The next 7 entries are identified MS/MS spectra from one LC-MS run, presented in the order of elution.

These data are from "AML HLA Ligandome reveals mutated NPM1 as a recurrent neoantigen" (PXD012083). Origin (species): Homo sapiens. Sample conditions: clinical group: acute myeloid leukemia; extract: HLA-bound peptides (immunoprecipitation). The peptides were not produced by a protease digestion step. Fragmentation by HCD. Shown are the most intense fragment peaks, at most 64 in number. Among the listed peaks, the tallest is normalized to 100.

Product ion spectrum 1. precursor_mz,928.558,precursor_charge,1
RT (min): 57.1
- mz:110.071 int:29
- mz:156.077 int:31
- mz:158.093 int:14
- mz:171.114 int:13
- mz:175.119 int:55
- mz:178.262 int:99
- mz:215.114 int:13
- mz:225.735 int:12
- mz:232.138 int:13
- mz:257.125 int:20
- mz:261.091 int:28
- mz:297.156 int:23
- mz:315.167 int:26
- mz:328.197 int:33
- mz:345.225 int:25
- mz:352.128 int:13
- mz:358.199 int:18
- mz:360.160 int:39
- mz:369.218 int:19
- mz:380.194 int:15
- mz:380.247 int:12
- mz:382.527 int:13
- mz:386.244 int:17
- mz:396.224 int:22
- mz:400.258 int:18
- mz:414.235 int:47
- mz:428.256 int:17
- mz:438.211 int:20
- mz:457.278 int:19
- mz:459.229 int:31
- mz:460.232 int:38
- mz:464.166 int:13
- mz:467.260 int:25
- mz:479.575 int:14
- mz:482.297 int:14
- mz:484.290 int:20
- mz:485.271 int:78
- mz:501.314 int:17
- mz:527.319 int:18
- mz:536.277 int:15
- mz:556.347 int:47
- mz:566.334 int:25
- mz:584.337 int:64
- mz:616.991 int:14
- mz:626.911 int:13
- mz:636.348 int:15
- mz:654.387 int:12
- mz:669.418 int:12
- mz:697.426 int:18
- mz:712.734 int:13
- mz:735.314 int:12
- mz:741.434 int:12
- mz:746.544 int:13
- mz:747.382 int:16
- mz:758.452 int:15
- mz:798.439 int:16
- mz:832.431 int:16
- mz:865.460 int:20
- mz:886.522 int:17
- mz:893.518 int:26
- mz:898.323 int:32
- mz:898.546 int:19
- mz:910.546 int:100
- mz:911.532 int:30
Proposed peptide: AVSGLGVIGR
Certainty: 0.99
Lower-ranked matches: none
Cleavages seen: 7 of 9 | Source protein: DNA topoisomerase 2-beta (TOP2B, Q02880) | Precursor neutral mass: 927.551 Da
Peak identities:
- mz:110.071 int:29 (n/a)
- mz:156.077 int:31 (n/a)
- mz:158.093 int:14 (n/a)
- mz:171.114 int:13 (b2)
- mz:175.119 int:55 (y1)
- mz:178.262 int:99 (n/a)
- mz:215.114 int:13 (n/a)
- mz:225.735 int:12 (n/a)
- mz:232.138 int:13 (y2)
- mz:257.125 int:20 (n/a)
- mz:261.091 int:28 (n/a)
- mz:297.156 int:23 (n/a)
- mz:315.167 int:26 (b4)
- mz:328.197 int:33 (n/a)
- mz:345.225 int:25 (y3)
- mz:352.128 int:13 (n/a)
- mz:358.199 int:18 (n/a)
- mz:360.160 int:39 (n/a)
- mz:369.218 int:19 (n/a)
- mz:380.194 int:15 (n/a)
- mz:380.247 int:12 (n/a)
- mz:382.527 int:13 (n/a)
- mz:386.244 int:17 (n/a)
- mz:396.224 int:22 (n/a)
- mz:400.258 int:18 (a5)
- mz:414.235 int:47 (n/a)
- mz:428.256 int:17 (b5)
- mz:438.211 int:20 (n/a)
- mz:457.278 int:19 (a6)
- mz:459.229 int:31 (n/a)
- mz:460.232 int:38 (n/a)
- mz:464.166 int:13 (n/a)
- mz:467.260 int:25 (b6-H2O)
- mz:479.575 int:14 (n/a)
- mz:482.297 int:14 (n/a)
- mz:484.290 int:20 (y5-NH3)
- mz:485.271 int:78 (b6)
- mz:501.314 int:17 (y5)
- mz:527.319 int:18 (n/a)
- mz:536.277 int:15 (n/a)
- mz:556.347 int:47 (a7)
- mz:566.334 int:25 (b7-H2O)
- mz:584.337 int:64 (b7)
- mz:616.991 int:14 (n/a)
- mz:626.911 int:13 (n/a)
- mz:636.348 int:15 (n/a)
- mz:654.387 int:12 (y7-NH3)
- mz:669.418 int:12 (n/a)
- mz:697.426 int:18 (b8)
- mz:712.734 int:13 (n/a)
- mz:735.314 int:12 (n/a)
- mz:741.434 int:12 (y8-NH3)
- mz:746.544 int:13 (n/a)
- mz:747.382 int:16 (n/a)
- mz:758.452 int:15 (y8)
- mz:798.439 int:16 (n/a)
- mz:832.431 int:16 (n/a)
- mz:865.460 int:20 (n/a)
- mz:886.522 int:17 (n/a)
- mz:893.518 int:26 (n/a)
- mz:898.323 int:32 (n/a)
- mz:898.546 int:19 (n/a)
- mz:910.546 int:100 (p-H2O)
- mz:911.532 int:30 (p-NH3)

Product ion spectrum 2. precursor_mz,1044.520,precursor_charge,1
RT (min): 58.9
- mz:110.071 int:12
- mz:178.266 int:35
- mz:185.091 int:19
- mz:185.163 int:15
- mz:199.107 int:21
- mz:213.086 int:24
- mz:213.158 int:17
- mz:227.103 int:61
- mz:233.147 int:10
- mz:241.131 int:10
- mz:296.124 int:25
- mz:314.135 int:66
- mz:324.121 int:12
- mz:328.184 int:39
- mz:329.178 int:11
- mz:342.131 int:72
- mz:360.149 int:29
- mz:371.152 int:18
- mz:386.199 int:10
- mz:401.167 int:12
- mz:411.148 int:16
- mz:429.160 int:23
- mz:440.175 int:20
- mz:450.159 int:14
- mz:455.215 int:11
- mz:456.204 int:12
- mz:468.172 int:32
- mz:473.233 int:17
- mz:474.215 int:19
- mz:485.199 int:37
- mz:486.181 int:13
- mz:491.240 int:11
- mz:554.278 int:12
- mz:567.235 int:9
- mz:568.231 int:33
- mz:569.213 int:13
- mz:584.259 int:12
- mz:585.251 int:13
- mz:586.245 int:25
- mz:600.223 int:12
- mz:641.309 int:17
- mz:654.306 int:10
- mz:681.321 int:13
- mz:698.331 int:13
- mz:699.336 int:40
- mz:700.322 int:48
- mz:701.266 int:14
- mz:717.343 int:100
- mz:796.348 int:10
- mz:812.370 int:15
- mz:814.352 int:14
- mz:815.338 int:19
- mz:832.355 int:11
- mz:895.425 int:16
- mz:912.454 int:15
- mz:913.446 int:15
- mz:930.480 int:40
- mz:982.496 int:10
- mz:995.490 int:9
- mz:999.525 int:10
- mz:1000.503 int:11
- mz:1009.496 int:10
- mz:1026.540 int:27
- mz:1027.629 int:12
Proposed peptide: VIDPESGNTL
Certainty: 0.99
Lower-ranked matches: none
Cleavages seen: 6 of 9 | Source protein: 5'-AMP-activated protein kinase subunit gamma-1 (PRKAG1, P54619) | Precursor neutral mass: 1043.513 Da
Peak identities:
- mz:110.071 int:12 (n/a)
- mz:178.266 int:35 (n/a)
- mz:185.091 int:19 (n/a)
- mz:185.163 int:15 (a2)
- mz:199.107 int:21 (n/a)
- mz:213.086 int:24 (n/a)
- mz:213.158 int:17 (b2)
- mz:227.103 int:61 (n/a)
- mz:233.147 int:10 (y2)
- mz:241.131 int:10 (n/a)
- mz:296.124 int:25 (int. PES-H2O)
- mz:314.135 int:66 (int. PES)
- mz:324.121 int:12 (n/a)
- mz:328.184 int:39 (b3)
- mz:329.178 int:11 (y3-H2O)
- mz:342.131 int:72 (n/a)
- mz:360.149 int:29 (int. SGNT)
- mz:371.152 int:18 (int. PESG)
- mz:386.199 int:10 (y4-H2O)
- mz:401.167 int:12 (n/a)
- mz:411.148 int:16 (n/a)
- mz:429.160 int:23 (int. DPES)
- mz:440.175 int:20 (n/a)
- mz:450.159 int:14 (n/a)
- mz:455.215 int:11 (n/a)
- mz:456.204 int:12 (n/a)
- mz:468.172 int:32 (n/a)
- mz:473.233 int:17 (y5-H2O)
- mz:474.215 int:19 (y5-NH3)
- mz:485.199 int:37 (n/a)
- mz:486.181 int:13 (n/a)
- mz:491.240 int:11 (y5)
- mz:554.278 int:12 (b5)
- mz:567.235 int:9 (n/a)
- mz:568.231 int:33 (n/a)
- mz:569.213 int:13 (n/a)
- mz:584.259 int:12 (n/a)
- mz:585.251 int:13 (n/a)
- mz:586.245 int:25 (int. PESGNT)
- mz:600.223 int:12 (n/a)
- mz:641.309 int:17 (b6)
- mz:654.306 int:10 (n/a)
- mz:681.321 int:13 (n/a)
- mz:698.331 int:13 (b7)
- mz:699.336 int:40 (n/a)
- mz:700.322 int:48 (n/a)
- mz:701.266 int:14 (n/a)
- mz:717.343 int:100 (y7)
- mz:796.348 int:10 (n/a)
- mz:812.370 int:15 (b8)
- mz:814.352 int:14 (y8-H2O)
- mz:815.338 int:19 (y8-NH3)
- mz:832.355 int:11 (y8)
- mz:895.425 int:16 (n/a)
- mz:912.454 int:15 (n/a)
- mz:913.446 int:15 (n/a)
- mz:930.480 int:40 (n/a)
- mz:982.496 int:10 (n/a)
- mz:995.490 int:9 (n/a)
- mz:999.525 int:10 (n/a)
- mz:1000.503 int:11 (n/a)
- mz:1009.496 int:10 (n/a)
- mz:1026.540 int:27 (n/a)
- mz:1027.629 int:12 (n/a)

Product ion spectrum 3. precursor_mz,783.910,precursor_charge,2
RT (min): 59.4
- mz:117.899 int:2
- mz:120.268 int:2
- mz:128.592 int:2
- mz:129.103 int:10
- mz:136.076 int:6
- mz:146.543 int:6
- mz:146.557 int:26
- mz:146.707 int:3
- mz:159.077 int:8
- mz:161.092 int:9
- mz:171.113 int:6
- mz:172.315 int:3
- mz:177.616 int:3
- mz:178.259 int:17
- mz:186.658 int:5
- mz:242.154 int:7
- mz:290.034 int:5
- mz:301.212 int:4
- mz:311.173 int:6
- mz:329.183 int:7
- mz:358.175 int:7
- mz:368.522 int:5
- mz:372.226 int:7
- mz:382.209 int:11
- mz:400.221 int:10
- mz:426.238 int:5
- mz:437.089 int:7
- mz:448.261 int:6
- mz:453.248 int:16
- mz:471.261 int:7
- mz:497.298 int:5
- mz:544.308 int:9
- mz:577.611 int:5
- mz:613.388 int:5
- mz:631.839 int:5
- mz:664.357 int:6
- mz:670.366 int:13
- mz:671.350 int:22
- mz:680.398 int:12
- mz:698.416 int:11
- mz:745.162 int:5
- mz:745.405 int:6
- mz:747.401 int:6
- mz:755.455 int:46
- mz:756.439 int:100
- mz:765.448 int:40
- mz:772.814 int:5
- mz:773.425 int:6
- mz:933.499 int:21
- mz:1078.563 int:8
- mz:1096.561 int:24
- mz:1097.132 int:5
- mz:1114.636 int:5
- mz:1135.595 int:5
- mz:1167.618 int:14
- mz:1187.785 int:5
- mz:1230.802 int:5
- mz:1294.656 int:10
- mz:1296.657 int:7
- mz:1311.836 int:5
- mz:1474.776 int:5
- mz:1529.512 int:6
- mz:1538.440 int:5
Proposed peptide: SALGAAYGTAKSGTGIAA
Certainty: 0.90
Lower-ranked matches: none
Cleavages seen: 8 of 17 | Source protein: V-type proton ATPase 16 kDa proteolipid subunit c (ATP6V0C, P27449) | Precursor neutral mass: 1565.805 Da
Peak identities:
- mz:117.899 int:2 (n/a)
- mz:120.268 int:2 (n/a)
- mz:128.592 int:2 (n/a)
- mz:129.103 int:10 (n/a)
- mz:136.076 int:6 (Y immonium)
- mz:146.543 int:6 (n/a)
- mz:146.557 int:26 (n/a)
- mz:146.707 int:3 (n/a)
- mz:159.077 int:8 (b2)
- mz:161.092 int:9 (y2)
- mz:171.113 int:6 (n/a)
- mz:172.315 int:3 (n/a)
- mz:177.616 int:3 (n/a)
- mz:178.259 int:17 (n/a)
- mz:186.658 int:5 (n/a)
- mz:242.154 int:7 (n/a)
- mz:290.034 int:5 (n/a)
- mz:301.212 int:4 (n/a)
- mz:311.173 int:6 (b4-H2O)
- mz:329.183 int:7 (b4)
- mz:358.175 int:7 (n/a)
- mz:368.522 int:5 (n/a)
- mz:372.226 int:7 (a5)
- mz:382.209 int:11 (b5-H2O)
- mz:400.221 int:10 (b5)
- mz:426.238 int:5 (n/a)
- mz:437.089 int:7 (n/a)
- mz:448.261 int:6 (n/a)
- mz:453.248 int:16 (b6-H2O)
- mz:471.261 int:7 (b6)
- mz:497.298 int:5 (n/a)
- mz:544.308 int:9 (n/a)
- mz:577.611 int:5 (n/a)
- mz:613.388 int:5 (n/a)
- mz:631.839 int:5 (n/a)
- mz:664.357 int:6 (n/a)
- mz:670.366 int:13 (n/a)
- mz:671.350 int:22 (n/a)
- mz:680.398 int:12 (n/a)
- mz:698.416 int:11 (n/a)
- mz:745.162 int:5 (n/a)
- mz:745.405 int:6 (n/a)
- mz:747.401 int:6 (n/a)
- mz:755.455 int:46 (n/a)
- mz:756.439 int:100 (n/a)
- mz:765.448 int:40 (n/a)
- mz:772.814 int:5 (n/a)
- mz:773.425 int:6 (n/a)
- mz:933.499 int:21 (y11)
- mz:1078.563 int:8 (b12)
- mz:1096.561 int:24 (y12)
- mz:1097.132 int:5 (n/a)
- mz:1114.636 int:5 (n/a)
- mz:1135.595 int:5 (b13)
- mz:1167.618 int:14 (y13)
- mz:1187.785 int:5 (n/a)
- mz:1230.802 int:5 (n/a)
- mz:1294.656 int:10 (n/a)
- mz:1296.657 int:7 (n/a)
- mz:1311.836 int:5 (n/a)
- mz:1474.776 int:5 (n/a)
- mz:1529.512 int:6 (n/a)
- mz:1538.440 int:5 (n/a)

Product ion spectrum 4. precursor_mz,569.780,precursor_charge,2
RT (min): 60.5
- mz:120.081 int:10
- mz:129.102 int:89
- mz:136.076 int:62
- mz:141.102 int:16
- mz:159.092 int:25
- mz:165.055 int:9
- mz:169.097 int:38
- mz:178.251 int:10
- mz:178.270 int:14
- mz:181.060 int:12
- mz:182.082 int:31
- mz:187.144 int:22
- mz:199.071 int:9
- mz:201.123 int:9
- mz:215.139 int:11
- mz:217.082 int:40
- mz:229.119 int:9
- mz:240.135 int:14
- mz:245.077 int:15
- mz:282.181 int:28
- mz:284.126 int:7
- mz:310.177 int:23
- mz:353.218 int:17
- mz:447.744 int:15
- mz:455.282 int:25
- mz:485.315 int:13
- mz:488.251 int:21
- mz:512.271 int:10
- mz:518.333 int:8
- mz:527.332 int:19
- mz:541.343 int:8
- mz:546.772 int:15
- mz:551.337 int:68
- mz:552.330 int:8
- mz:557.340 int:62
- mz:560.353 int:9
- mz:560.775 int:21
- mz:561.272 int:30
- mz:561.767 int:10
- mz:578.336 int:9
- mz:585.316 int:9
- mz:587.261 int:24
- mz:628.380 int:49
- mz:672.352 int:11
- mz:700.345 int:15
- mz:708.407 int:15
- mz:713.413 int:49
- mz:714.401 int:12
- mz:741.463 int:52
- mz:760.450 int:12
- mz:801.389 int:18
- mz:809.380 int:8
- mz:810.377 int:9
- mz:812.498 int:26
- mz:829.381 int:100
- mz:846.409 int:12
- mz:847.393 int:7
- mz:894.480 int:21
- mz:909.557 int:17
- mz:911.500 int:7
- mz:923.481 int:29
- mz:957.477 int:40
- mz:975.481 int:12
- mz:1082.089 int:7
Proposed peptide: DEWRLEKY
Certainty: 0.99
Lower-ranked matches: none
Cleavages seen: 7 of 7 | Source protein: Vesicle transport protein USE1 (USE1, Q9NZ43) | Precursor neutral mass: 1137.545 Da
Peak identities:
- mz:120.081 int:10 (n/a)
- mz:129.102 int:89 (n/a)
- mz:136.076 int:62 (Y immonium)
- mz:141.102 int:16 (n/a)
- mz:159.092 int:25 (W immonium)
- mz:165.055 int:9 (n/a)
- mz:169.097 int:38 (n/a)
- mz:178.251 int:10 (n/a)
- mz:178.270 int:14 (n/a)
- mz:181.060 int:12 (n/a)
- mz:182.082 int:31 (y1)
- mz:187.144 int:22 (n/a)
- mz:199.071 int:9 (n/a)
- mz:201.123 int:9 (n/a)
- mz:215.139 int:11 (n/a)
- mz:217.082 int:40 (a2)
- mz:229.119 int:9 (n/a)
- mz:240.135 int:14 (n/a)
- mz:245.077 int:15 (b2)
- mz:282.181 int:28 (n/a)
- mz:284.126 int:7 (n/a)
- mz:310.177 int:23 (y2)
- mz:353.218 int:17 (n/a)
- mz:447.744 int:15 (y6^2)
- mz:455.282 int:25 (n/a)
- mz:485.315 int:13 (n/a)
- mz:488.251 int:21 (n/a)
- mz:512.271 int:10 (y7^2)
- mz:518.333 int:8 (n/a)
- mz:527.332 int:19 (int. RLEK)
- mz:541.343 int:8 (n/a)
- mz:546.772 int:15 (n/a)
- mz:551.337 int:68 (n/a)
- mz:552.330 int:8 (n/a)
- mz:557.340 int:62 (n/a)
- mz:560.353 int:9 (n/a)
- mz:560.775 int:21 (p-H2O^2)
- mz:561.272 int:30 (p-NH3^2)
- mz:561.767 int:10 (n/a)
- mz:578.336 int:9 (n/a)
- mz:585.316 int:9 (int. EWRL)
- mz:587.261 int:24 (b4)
- mz:628.380 int:49 (n/a)
- mz:672.352 int:11 (a5)
- mz:700.345 int:15 (b5)
- mz:708.407 int:15 (y5)
- mz:713.413 int:49 (n/a)
- mz:714.401 int:12 (n/a)
- mz:741.463 int:52 (n/a)
- mz:760.450 int:12 (n/a)
- mz:801.389 int:18 (a6)
- mz:809.380 int:8 (n/a)
- mz:810.377 int:9 (n/a)
- mz:812.498 int:26 (n/a)
- mz:829.381 int:100 (b6)
- mz:846.409 int:12 (n/a)
- mz:847.393 int:7 (n/a)
- mz:894.480 int:21 (y6)
- mz:909.557 int:17 (n/a)
- mz:911.500 int:7 (n/a)
- mz:923.481 int:29 (n/a)
- mz:957.477 int:40 (b7)
- mz:975.481 int:12 (n/a)
- mz:1082.089 int:7 (n/a)

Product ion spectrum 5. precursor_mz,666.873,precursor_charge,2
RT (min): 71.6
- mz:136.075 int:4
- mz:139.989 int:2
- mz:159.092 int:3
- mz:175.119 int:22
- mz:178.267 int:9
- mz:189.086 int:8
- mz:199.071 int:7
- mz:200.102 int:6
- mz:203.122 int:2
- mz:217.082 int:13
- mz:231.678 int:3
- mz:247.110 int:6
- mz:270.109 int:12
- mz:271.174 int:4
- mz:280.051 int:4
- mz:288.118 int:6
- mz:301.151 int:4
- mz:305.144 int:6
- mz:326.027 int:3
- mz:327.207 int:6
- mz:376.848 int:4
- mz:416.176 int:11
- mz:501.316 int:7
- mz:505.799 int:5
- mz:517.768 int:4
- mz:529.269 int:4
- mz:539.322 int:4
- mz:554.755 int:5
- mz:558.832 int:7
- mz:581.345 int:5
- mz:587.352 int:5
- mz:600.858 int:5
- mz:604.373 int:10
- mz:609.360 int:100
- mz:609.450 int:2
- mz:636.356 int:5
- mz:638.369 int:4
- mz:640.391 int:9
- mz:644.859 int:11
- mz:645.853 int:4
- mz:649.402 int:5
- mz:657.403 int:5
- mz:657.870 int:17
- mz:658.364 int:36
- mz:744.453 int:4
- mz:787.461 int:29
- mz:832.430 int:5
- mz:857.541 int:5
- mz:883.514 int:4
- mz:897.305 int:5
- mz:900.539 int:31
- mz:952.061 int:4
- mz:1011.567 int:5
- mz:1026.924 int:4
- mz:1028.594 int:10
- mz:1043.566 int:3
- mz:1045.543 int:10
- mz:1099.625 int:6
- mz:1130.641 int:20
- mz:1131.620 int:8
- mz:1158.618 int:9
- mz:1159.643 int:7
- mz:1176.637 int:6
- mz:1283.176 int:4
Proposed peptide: DTAQIFRVNLR
Certainty: 0.99
Lower-ranked matches: none
Cleavages seen: 9 of 10 | Source protein: HLA class I histocompatibility antigen, alpha chain E (HLA-E, P13747) | Precursor neutral mass: 1331.731 Da
Peak identities:
- mz:136.075 int:4 (n/a)
- mz:139.989 int:2 (n/a)
- mz:159.092 int:3 (n/a)
- mz:175.119 int:22 (y1)
- mz:178.267 int:9 (n/a)
- mz:189.086 int:8 (a2)
- mz:199.071 int:7 (b2-H2O)
- mz:200.102 int:6 (int. AQ)
- mz:203.122 int:2 (n/a)
- mz:217.082 int:13 (b2)
- mz:231.678 int:3 (n/a)
- mz:247.110 int:6 (n/a)
- mz:270.109 int:12 (b3-H2O)
- mz:271.174 int:4 (y2-NH3)
- mz:280.051 int:4 (n/a)
- mz:288.118 int:6 (b3)
- mz:301.151 int:4 (int. TAQ)
- mz:305.144 int:6 (n/a)
- mz:326.027 int:3 (n/a)
- mz:327.207 int:6 (n/a)
- mz:376.848 int:4 (n/a)
- mz:416.176 int:11 (b4)
- mz:501.316 int:7 (y4)
- mz:505.799 int:5 (n/a)
- mz:517.768 int:4 (n/a)
- mz:529.269 int:4 (b5)
- mz:539.322 int:4 (n/a)
- mz:554.755 int:5 (n/a)
- mz:558.832 int:7 (y9^2)
- mz:581.345 int:5 (n/a)
- mz:587.352 int:5 (n/a)
- mz:600.858 int:5 (y10-NH3^2)
- mz:604.373 int:10 (n/a)
- mz:609.360 int:100 (y10^2)
- mz:609.450 int:2 (n/a)
- mz:636.356 int:5 (n/a)
- mz:638.369 int:4 (n/a)
- mz:640.391 int:9 (y5-NH3)
- mz:644.859 int:11 (n/a)
- mz:645.853 int:4 (n/a)
- mz:649.402 int:5 (n/a)
- mz:657.403 int:5 (y5)
- mz:657.870 int:17 (p-H2O^2)
- mz:658.364 int:36 (p-NH3^2)
- mz:744.453 int:4 (n/a)
- mz:787.461 int:29 (y6-NH3)
- mz:832.430 int:5 (b7)
- mz:857.541 int:5 (n/a)
- mz:883.514 int:4 (n/a)
- mz:897.305 int:5 (n/a)
- mz:900.539 int:31 (y7-NH3)
- mz:952.061 int:4 (n/a)
- mz:1011.567 int:5 (n/a)
- mz:1026.924 int:4 (n/a)
- mz:1028.594 int:10 (y8-NH3)
- mz:1043.566 int:3 (n/a)
- mz:1045.543 int:10 (b9)
- mz:1099.625 int:6 (y9-NH3)
- mz:1130.641 int:20 (n/a)
- mz:1131.620 int:8 (n/a)
- mz:1158.618 int:9 (b10)
- mz:1159.643 int:7 (n/a)
- mz:1176.637 int:6 (n/a)
- mz:1283.176 int:4 (n/a)

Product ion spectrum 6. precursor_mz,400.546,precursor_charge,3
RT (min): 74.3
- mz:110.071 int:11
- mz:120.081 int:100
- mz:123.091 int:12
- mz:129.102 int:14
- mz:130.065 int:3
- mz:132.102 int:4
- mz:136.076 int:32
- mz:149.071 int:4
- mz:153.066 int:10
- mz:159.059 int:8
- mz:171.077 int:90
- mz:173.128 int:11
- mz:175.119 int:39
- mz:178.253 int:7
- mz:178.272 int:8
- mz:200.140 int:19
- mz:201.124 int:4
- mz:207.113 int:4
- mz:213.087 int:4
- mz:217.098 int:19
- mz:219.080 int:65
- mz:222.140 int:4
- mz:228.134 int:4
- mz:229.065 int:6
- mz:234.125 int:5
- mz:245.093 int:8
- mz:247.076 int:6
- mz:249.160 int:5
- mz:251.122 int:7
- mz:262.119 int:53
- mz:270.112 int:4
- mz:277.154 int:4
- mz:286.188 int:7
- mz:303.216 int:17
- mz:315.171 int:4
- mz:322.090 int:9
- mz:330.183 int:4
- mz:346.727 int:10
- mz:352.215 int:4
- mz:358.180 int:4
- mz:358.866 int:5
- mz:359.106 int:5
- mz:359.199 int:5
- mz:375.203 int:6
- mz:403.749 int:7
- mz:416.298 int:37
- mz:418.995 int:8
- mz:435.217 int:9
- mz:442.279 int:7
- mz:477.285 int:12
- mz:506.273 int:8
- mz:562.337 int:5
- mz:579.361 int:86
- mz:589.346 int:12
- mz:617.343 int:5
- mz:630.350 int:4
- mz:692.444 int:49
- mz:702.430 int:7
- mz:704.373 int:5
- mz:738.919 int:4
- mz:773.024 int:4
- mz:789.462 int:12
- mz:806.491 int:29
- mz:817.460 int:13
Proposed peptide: DMFNIYIKR
Certainty: 0.99
Lower-ranked matches: none
Cleavages seen: 7 of 8 | Source protein: Pre-mRNA-splicing factor SYF1 (XAB2, Q9HCS7) | Precursor neutral mass: 1198.616 Da
Peak identities:
- mz:110.071 int:11 (n/a)
- mz:120.081 int:100 (F immonium)
- mz:123.091 int:12 (n/a)
- mz:129.102 int:14 (n/a)
- mz:130.065 int:3 (n/a)
- mz:132.102 int:4 (n/a)
- mz:136.076 int:32 (Y immonium)
- mz:149.071 int:4 (n/a)
- mz:153.066 int:10 (n/a)
- mz:159.059 int:8 (n/a)
- mz:171.077 int:90 (n/a)
- mz:173.128 int:11 (n/a)
- mz:175.119 int:39 (y1)
- mz:178.253 int:7 (n/a)
- mz:178.272 int:8 (n/a)
- mz:200.140 int:19 (y3-NH3^2)
- mz:201.124 int:4 (n/a)
- mz:207.113 int:4 (n/a)
- mz:213.087 int:4 (n/a)
- mz:217.098 int:19 (n/a)
- mz:219.080 int:65 (a2)
- mz:222.140 int:4 (n/a)
- mz:228.134 int:4 (int. NI)
- mz:229.065 int:6 (b2-H2O)
- mz:234.125 int:5 (int. FN-CO)
- mz:245.093 int:8 (n/a)
- mz:247.076 int:6 (b2)
- mz:249.160 int:5 (int. IY-CO)
- mz:251.122 int:7 (n/a)
- mz:262.119 int:53 (int. FN)
- mz:270.112 int:4 (n/a)
- mz:277.154 int:4 (int. IY)
- mz:286.188 int:7 (y2-NH3)
- mz:303.216 int:17 (y2)
- mz:315.171 int:4 (n/a)
- mz:322.090 int:9 (n/a)
- mz:330.183 int:4 (n/a)
- mz:346.727 int:10 (y5^2)
- mz:352.215 int:4 (n/a)
- mz:358.180 int:4 (n/a)
- mz:358.866 int:5 (n/a)
- mz:359.106 int:5 (n/a)
- mz:359.199 int:5 (n/a)
- mz:375.203 int:6 (int. FNI)
- mz:403.749 int:7 (y6^2)
- mz:416.298 int:37 (y3)
- mz:418.995 int:8 (n/a)
- mz:435.217 int:9 (n/a)
- mz:442.279 int:7 (n/a)
- mz:477.285 int:12 (y7^2)
- mz:506.273 int:8 (n/a)
- mz:562.337 int:5 (y4-NH3)
- mz:579.361 int:86 (y4)
- mz:589.346 int:12 (n/a)
- mz:617.343 int:5 (n/a)
- mz:630.350 int:4 (n/a)
- mz:692.444 int:49 (y5)
- mz:702.430 int:7 (n/a)
- mz:704.373 int:5 (n/a)
- mz:738.919 int:4 (n/a)
- mz:773.024 int:4 (n/a)
- mz:789.462 int:12 (y6-NH3)
- mz:806.491 int:29 (y6)
- mz:817.460 int:13 (n/a)

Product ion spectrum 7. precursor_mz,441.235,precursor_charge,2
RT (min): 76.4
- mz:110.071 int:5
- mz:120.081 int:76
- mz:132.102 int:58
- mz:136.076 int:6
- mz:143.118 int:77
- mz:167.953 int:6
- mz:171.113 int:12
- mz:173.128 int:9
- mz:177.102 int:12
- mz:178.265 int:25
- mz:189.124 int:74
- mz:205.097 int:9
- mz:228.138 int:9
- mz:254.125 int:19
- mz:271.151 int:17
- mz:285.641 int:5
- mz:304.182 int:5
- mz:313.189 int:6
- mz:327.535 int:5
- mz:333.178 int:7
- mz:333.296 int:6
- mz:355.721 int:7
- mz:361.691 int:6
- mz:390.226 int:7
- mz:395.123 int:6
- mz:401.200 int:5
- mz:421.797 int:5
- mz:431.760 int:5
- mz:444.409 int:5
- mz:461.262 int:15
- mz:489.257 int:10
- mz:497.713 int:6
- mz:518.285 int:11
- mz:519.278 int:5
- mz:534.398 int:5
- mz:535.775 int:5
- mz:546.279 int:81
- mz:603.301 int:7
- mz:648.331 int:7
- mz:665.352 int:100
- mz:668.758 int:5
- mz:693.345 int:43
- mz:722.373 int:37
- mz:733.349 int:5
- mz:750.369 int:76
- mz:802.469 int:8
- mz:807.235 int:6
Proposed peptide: NRFAGFGI
Certainty: 0.99
Lower-ranked matches: none
Cleavages seen: 5 of 7 | Source protein: Mitochondrial outer membrane protein SLC25A46 (SLC25A46, Q96AG3) | Precursor neutral mass: 880.455 Da
Peak identities:
- mz:110.071 int:5 (n/a)
- mz:120.081 int:76 (F immonium)
- mz:132.102 int:58 (y1)
- mz:136.076 int:6 (n/a)
- mz:143.118 int:77 (n/a)
- mz:167.953 int:6 (n/a)
- mz:171.113 int:12 (y2-H2O)
- mz:173.128 int:9 (n/a)
- mz:177.102 int:12 (int. GF-CO)
- mz:178.265 int:25 (n/a)
- mz:189.124 int:74 (y2)
- mz:205.097 int:9 (int. GF)
- mz:228.138 int:9 (n/a)
- mz:254.125 int:19 (b2-NH3)
- mz:271.151 int:17 (b2)
- mz:285.641 int:5 (n/a)
- mz:304.182 int:5 (n/a)
- mz:313.189 int:6 (n/a)
- mz:327.535 int:5 (n/a)
- mz:333.178 int:7 (n/a)
- mz:333.296 int:6 (n/a)
- mz:355.721 int:7 (n/a)
- mz:361.691 int:6 (n/a)
- mz:390.226 int:7 (a3)
- mz:395.123 int:6 (n/a)
- mz:401.200 int:5 (n/a)
- mz:421.797 int:5 (n/a)
- mz:431.760 int:5 (n/a)
- mz:444.409 int:5 (n/a)
- mz:461.262 int:15 (a4)
- mz:489.257 int:10 (b4)
- mz:497.713 int:6 (n/a)
- mz:518.285 int:11 (a5)
- mz:519.278 int:5 (n/a)
- mz:534.398 int:5 (n/a)
- mz:535.775 int:5 (n/a)
- mz:546.279 int:81 (b5)
- mz:603.301 int:7 (n/a)
- mz:648.331 int:7 (n/a)
- mz:665.352 int:100 (a6)
- mz:668.758 int:5 (n/a)
- mz:693.345 int:43 (b6)
- mz:722.373 int:37 (a7)
- mz:733.349 int:5 (b7-NH3)
- mz:750.369 int:76 (b7)
- mz:802.469 int:8 (n/a)
- mz:807.235 int:6 (n/a)